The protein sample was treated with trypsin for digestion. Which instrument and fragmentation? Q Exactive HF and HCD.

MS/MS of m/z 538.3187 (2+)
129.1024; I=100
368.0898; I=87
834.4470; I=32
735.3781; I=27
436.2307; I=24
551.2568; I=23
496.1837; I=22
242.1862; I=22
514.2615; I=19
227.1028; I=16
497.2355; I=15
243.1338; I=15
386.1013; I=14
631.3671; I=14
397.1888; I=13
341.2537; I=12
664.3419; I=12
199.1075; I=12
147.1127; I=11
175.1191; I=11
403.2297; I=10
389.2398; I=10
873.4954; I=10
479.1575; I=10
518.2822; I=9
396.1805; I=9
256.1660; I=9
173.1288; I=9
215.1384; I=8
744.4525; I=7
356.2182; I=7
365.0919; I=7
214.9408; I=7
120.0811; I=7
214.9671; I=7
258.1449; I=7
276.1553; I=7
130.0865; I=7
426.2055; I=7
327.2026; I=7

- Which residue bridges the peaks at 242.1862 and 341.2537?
  The distance between the peaks is 99.0675, which fits the residue mass of valine (V), 99.0684.

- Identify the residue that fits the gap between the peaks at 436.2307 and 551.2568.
  Gap 115.0261: asparagine (N) with deamidation, residue mass 115.0269.

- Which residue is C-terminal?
  Residue: arginine (R).

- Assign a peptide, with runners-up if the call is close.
  LKVAIN(deam)GFGR
Estimated probability: 0.99
Alternatives: none in contention

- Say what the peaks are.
  - y8, 834.45
- y7, 735.38
- y4, 436.23
- y5, 551.26
- b2, 242.19
- b3, 341.25
- y6, 664.34
- y1, 175.12
- F immonium, 120.08

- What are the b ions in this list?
  b2 and b3.